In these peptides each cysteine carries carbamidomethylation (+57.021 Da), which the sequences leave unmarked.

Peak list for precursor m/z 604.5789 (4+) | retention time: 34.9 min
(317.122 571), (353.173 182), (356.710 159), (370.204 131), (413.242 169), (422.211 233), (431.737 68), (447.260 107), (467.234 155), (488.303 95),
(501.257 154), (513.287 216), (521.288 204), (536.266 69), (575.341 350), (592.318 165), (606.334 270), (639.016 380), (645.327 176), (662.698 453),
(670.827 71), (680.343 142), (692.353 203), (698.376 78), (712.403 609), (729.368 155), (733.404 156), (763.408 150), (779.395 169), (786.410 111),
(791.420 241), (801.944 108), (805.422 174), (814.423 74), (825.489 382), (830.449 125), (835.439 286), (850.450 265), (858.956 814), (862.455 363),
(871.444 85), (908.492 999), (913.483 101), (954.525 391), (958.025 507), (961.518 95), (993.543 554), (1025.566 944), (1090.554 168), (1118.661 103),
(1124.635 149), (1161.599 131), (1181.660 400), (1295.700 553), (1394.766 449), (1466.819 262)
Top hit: MANLAVVGGHAVNGVAEIHSEIVK [99%]
Calculated monoisotopic mass: 2414.2740 Da
Precursor error: +5.2 ppm
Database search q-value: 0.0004
Observed mass: 2414.286 Da
Fragment ions:
m/z 488.303: y4
m/z 575.341: y5
m/z 712.403: y6
m/z 825.489: y7
m/z 413.242: y7^2
m/z 954.525: y8
m/z 1025.566: y9
m/z 513.287: y9^2
m/z 1124.635: y10
m/z 1181.660: y11
m/z 1295.700: y12
m/z 1394.766: y13
m/z 733.404: y14^2
m/z 801.944: y15^2
m/z 830.449: y16^2
m/z 858.956: y17^2
m/z 908.492: y18^2
m/z 958.025: y19^2
m/z 639.016: y19^3
m/z 993.543: y20^2
m/z 662.698: y20^3
m/z 501.257: b5
m/z 850.450: y17-NH3^2
m/z 467.234: b10-NH3^2

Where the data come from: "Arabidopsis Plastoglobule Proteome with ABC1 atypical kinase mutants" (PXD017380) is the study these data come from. The sample derives from Arabidopsis thaliana. Sample conditions: strain: Col-0; time: 2.5 weeks growth; medium: soil, 16 hour photoperiod. Protein digestion was performed with trypsin. These spectra were measured on Q Exactive.